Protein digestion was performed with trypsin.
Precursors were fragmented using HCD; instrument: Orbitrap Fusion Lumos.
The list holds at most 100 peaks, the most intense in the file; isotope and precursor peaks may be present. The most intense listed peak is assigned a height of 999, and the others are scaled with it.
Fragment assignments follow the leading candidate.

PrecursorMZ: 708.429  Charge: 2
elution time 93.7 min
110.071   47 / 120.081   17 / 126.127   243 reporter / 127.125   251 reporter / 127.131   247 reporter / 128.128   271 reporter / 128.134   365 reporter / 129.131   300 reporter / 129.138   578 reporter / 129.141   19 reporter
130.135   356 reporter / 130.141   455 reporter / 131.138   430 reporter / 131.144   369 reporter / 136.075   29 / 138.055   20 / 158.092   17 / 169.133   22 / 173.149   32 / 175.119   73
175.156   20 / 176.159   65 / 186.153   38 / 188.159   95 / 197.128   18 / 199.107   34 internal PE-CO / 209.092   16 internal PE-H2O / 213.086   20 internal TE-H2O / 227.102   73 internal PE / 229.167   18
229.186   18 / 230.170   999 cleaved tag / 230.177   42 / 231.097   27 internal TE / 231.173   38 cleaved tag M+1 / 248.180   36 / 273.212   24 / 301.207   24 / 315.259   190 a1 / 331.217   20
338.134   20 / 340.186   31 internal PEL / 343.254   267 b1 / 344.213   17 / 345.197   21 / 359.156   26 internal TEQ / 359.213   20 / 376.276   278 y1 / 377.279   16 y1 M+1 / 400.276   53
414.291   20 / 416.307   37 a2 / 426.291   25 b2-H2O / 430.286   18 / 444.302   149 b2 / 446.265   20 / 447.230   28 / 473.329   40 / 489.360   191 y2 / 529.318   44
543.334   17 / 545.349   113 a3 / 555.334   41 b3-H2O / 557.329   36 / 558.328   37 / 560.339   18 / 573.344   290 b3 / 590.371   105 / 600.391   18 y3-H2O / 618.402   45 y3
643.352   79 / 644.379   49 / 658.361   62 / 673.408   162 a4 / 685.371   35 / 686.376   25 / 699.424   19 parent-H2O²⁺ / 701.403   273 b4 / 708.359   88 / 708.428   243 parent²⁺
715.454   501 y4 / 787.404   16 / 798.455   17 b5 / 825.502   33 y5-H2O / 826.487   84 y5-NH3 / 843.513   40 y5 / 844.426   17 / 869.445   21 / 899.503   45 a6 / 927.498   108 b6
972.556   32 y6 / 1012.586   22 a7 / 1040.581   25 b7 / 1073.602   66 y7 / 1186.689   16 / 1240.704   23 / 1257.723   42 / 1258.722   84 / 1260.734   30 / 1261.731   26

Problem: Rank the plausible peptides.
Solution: (+229.16)-LTEQPELK(+229.16)
Reliability: firm, 99%
Close rivals: none

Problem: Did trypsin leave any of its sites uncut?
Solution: None were missed.

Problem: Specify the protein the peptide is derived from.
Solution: Dihydrofolate reductase (DHFR, P00377), residues 99 to 106 (other genes whose proteins hold it: 5).